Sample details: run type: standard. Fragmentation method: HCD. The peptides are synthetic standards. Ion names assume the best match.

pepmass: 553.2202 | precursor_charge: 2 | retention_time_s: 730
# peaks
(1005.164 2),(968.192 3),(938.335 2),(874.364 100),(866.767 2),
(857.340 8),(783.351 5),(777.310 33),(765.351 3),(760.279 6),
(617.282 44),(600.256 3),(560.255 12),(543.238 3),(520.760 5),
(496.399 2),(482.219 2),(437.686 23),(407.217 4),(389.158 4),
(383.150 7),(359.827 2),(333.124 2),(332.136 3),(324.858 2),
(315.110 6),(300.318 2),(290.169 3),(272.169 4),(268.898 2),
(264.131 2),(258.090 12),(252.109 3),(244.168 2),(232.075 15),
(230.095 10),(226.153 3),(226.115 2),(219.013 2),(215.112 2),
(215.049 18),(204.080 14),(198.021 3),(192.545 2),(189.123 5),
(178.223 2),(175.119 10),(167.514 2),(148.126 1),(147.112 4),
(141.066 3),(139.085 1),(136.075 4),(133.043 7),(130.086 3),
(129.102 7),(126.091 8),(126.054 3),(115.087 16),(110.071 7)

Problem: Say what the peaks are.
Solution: y7 = 874.364, y5 = 617.282, y6 = 777.310, y7++ = 437.686, b2 = 232.075, a2 = 204.080, internal-C[Carbamidomethyl]P = 258.090, y4 = 560.255, y1 = 175.119, internal-C[Carbamidomethyl]P-CO = 230.095, y7-NH3 = 857.340, imm(C(cam)) = 133.043, internal-PC[Carbamidomethyl]G = 315.110, y6-NH3 = 760.279, y6++ = 389.158, y4-NH3 = 543.238, y5-NH3 = 600.256

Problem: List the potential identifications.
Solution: AC[Carbamidomethyl]PC[Carbamidomethyl]GPC[Carbamidomethyl]QR (confidence 0.99)